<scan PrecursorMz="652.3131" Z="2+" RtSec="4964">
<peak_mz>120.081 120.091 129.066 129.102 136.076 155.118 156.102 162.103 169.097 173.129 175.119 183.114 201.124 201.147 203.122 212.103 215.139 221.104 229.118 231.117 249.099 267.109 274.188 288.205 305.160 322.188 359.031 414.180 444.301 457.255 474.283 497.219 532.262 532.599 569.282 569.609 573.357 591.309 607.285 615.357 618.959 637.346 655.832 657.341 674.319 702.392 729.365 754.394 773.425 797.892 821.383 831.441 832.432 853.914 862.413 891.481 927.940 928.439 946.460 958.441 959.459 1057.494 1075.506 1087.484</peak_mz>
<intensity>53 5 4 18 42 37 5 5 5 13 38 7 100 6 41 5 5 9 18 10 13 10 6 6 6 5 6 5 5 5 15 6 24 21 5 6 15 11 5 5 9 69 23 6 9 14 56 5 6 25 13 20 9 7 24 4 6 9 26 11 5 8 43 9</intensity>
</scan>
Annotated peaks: 175.12 [y1 +R]; 288.21 [y2 +I]; 474.28 [y3 +W]; 573.36 [y4 +V]; 702.39 [y5 +E]; 831.44 [y6 +E]; 946.46 [y7 +D]; 1075.51 [y8 +E]; 229.12 [b2 +DI]; 457.26 [y3-NH3]; 928.44 [y7-H2O]; 1057.49 [y8-H2O]; 201.12 [a2]
Ranking: {"DIEDEEVWIR": "99%"}
Elemental formula: C57H86N14O21
Precursor mass error: +1.9 ppm
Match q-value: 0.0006

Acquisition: Cleaved with trypsin. The instrument was Q Exactive HF.